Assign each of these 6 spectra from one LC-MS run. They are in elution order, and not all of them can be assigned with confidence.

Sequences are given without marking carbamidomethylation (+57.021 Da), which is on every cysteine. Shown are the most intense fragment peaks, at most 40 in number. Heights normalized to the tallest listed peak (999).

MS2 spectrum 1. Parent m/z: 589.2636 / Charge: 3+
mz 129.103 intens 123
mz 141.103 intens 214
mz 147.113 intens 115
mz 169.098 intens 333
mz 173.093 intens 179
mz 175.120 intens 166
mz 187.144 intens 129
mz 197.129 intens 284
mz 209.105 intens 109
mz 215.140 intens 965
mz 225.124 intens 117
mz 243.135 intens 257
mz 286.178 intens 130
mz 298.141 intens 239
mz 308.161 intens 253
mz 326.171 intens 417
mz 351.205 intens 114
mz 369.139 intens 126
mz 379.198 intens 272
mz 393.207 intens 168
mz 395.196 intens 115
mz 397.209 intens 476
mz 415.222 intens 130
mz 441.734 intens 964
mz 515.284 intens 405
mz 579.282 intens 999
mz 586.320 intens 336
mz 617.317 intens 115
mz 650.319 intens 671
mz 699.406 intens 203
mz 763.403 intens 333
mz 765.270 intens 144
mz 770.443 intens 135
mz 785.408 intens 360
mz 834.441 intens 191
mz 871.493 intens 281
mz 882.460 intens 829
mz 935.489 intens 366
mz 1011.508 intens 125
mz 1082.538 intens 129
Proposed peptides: no confident match

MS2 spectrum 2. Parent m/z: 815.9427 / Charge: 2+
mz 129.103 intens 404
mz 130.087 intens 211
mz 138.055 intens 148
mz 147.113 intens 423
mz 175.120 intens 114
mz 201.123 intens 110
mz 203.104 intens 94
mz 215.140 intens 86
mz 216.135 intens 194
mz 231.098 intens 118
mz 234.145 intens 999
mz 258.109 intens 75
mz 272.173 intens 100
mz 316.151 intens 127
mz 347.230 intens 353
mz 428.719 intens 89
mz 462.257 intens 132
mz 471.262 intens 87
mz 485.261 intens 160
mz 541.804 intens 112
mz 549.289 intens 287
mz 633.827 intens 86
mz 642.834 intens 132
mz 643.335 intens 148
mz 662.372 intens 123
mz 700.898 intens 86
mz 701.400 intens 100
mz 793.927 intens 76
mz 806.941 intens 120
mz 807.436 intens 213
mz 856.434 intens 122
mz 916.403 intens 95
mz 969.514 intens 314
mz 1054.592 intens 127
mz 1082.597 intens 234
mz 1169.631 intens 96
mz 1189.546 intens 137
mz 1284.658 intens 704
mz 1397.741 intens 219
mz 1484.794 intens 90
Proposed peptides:
1. TEQAGR(me2)NALLSDISK (80%)
Annotation: 129.103 -> y1-H2O, 130.087 -> y1-NH3, 147.113 -> y1, 201.123 -> int(LS), 203.104 -> a2, 216.135 -> y2-H2O, 231.098 -> b2, 234.145 -> y2, 258.109 -> int(EQ), 316.151 -> int(LSD), 347.230 -> y3, 428.719 -> b8 2+, 462.257 -> y4, 485.261 -> b9 2+, 541.804 -> b10 2+, 549.289 -> y5, 633.827 -> b12-H2O 2+, 642.834 -> b12 2+, 643.335 -> b12 2+ M+1, 662.372 -> y6, 700.898 -> y13 2+, 701.400 -> y13 2+ M+1, 806.941 -> precursor-H2O 2+, 807.436 -> precursor-NH3 2+, 856.434 -> b8, 969.514 -> b9, 1082.597 -> b10, 1169.631 -> b11, 1284.658 -> b12, 1397.741 -> b13

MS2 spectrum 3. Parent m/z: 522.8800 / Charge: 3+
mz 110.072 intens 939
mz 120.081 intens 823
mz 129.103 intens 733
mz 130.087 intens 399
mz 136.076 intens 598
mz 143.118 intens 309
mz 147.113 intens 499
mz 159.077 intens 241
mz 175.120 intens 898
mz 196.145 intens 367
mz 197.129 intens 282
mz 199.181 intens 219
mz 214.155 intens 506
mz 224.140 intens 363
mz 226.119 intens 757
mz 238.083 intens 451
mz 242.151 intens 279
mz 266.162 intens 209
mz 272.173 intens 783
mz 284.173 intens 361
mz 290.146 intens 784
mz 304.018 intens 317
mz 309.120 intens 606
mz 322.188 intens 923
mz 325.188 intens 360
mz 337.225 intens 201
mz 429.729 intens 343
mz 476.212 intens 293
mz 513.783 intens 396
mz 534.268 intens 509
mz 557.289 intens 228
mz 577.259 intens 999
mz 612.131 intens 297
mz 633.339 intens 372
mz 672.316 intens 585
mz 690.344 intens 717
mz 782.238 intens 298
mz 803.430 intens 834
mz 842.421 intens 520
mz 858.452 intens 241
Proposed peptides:
1. EM(ox)NPALGIDCLHK, carrying an iron(III) ion in place of three protons (+52.911 Da) at an undetermined site (90%)
Annotation: 110.072 -> immonium H, 129.103 -> y1-H2O, 130.087 -> y1-NH3, 147.113 -> y1, 242.151 -> int(ALG), 266.162 -> y2-H2O, 284.173 -> y2, 557.289 -> y4, 612.131 -> b5, 672.316 -> y5, 782.238 -> b7, 842.421 -> y7

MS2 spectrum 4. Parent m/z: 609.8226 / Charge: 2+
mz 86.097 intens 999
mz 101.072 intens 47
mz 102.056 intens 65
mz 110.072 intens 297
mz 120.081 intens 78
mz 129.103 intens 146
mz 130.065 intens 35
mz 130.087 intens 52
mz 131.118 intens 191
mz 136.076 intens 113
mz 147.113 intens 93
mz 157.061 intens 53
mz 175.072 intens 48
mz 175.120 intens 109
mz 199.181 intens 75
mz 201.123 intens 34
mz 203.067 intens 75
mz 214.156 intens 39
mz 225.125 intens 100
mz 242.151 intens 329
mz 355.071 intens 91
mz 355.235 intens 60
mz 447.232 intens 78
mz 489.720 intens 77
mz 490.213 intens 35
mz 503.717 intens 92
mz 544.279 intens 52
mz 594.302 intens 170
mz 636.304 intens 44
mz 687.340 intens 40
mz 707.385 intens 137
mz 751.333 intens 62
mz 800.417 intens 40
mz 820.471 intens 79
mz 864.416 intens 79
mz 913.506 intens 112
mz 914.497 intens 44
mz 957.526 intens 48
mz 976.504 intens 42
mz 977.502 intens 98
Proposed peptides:
1. IQLIN(deam)NM(ox)LDK (95%)
Molecular formula: C52H91N13O18S
Error: -1.6 ppm
Annotation: 86.097 -> immonium L/I, 101.072 -> immonium Q, 129.103 -> y1-H2O, 130.087 -> y1-NH3, 147.113 -> y1, 214.156 -> a2, 225.125 -> b2-NH3, 242.151 -> b2, 355.235 -> b3, 544.279 -> y9-H2O 2+, 636.304 -> y5, 751.333 -> y6, 800.417 -> y7-CH4SO, 864.416 -> y7, 913.506 -> y8-CH4SO, 977.502 -> y8

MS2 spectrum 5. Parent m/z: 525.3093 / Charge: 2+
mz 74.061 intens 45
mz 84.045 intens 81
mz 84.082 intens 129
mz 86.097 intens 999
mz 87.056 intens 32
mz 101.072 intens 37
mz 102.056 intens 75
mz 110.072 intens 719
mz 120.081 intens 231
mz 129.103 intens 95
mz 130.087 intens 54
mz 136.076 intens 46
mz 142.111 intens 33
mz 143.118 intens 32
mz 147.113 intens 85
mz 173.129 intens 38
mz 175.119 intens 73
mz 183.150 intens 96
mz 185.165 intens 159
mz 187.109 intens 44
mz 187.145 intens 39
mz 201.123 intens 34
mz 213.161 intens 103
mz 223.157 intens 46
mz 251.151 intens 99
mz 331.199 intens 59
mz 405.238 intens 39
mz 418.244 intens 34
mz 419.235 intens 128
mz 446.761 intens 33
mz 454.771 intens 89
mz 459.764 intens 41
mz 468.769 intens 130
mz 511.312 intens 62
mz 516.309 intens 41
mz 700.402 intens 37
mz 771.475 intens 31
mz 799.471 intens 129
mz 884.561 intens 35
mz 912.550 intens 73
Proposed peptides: not identified

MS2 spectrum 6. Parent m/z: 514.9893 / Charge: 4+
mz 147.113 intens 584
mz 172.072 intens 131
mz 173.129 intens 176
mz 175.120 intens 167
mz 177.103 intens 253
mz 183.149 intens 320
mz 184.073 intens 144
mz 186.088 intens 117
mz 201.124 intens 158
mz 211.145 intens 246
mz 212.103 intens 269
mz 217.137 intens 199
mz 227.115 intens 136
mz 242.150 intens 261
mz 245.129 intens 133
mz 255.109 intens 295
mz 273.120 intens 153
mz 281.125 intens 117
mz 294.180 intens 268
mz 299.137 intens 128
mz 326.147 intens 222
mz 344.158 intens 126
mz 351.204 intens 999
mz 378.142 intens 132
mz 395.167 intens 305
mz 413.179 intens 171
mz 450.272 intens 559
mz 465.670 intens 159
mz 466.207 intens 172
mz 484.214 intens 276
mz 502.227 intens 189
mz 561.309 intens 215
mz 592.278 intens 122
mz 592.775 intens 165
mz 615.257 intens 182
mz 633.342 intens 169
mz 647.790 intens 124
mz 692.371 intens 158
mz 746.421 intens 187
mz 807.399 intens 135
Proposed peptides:
1. AGGSASAMLQPLLDNQVGFK with an iron(III) ion in place of three protons (+52.911 Da); the site is not settled (90%)
Annotation: 147.113 -> y1, 183.149 -> int(PL-CO), 186.088 -> b3, 211.145 -> int(PL), 242.150 -> int(LQ), 255.109 -> b4-H2O, 273.120 -> b4, 294.180 -> y2, 326.147 -> b5-H2O, 344.158 -> b5, 351.204 -> y3, 413.179 -> b6-H2O, 450.272 -> y4, 484.214 -> b7-H2O, 502.227 -> b7, 561.309 -> y5-NH3, 615.257 -> b8-H2O, 647.790 -> y11-NH3 2+, 692.371 -> y6

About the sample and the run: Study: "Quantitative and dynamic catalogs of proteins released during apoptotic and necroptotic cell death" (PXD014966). The sample was taken from Homo sapiens. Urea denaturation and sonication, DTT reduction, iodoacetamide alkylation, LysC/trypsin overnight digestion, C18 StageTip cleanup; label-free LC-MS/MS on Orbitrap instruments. Recorded for this sample: time: 7 h; method: label-free. Protease: trypsin. Ions fragmented via HCD.